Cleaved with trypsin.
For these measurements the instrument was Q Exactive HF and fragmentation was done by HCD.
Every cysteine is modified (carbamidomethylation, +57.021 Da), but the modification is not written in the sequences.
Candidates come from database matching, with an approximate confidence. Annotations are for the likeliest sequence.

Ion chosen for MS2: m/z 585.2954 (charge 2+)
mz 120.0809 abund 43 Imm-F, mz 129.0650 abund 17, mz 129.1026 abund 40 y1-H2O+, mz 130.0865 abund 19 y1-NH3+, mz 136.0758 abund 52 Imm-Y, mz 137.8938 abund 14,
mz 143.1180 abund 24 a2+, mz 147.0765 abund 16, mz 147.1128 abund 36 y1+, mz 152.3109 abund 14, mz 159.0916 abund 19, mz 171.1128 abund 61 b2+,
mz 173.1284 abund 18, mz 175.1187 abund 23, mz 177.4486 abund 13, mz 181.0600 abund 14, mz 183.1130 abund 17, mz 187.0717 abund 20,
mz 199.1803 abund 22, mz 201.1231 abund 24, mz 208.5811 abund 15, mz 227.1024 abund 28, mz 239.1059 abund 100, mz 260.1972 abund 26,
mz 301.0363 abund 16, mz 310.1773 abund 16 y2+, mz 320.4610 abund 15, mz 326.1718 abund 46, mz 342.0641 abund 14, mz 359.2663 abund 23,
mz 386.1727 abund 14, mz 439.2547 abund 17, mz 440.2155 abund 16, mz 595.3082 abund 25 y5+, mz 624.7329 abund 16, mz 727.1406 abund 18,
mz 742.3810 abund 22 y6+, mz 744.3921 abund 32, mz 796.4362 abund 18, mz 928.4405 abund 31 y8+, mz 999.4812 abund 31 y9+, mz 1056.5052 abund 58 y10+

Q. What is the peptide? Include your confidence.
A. {"IGAGEFGEVYK": "99%"}

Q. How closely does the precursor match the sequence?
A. Expected m/z 585.2955; deviation -0.2 ppm.

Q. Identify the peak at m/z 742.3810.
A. Assignment for m/z 742.3810: y6+, i.e. the last 6 residues (FGEVYK), charge 1+.

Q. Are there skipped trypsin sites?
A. Missed cleavages: none.

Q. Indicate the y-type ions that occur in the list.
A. y1, y2, y5, y6, y8, y9 and y10.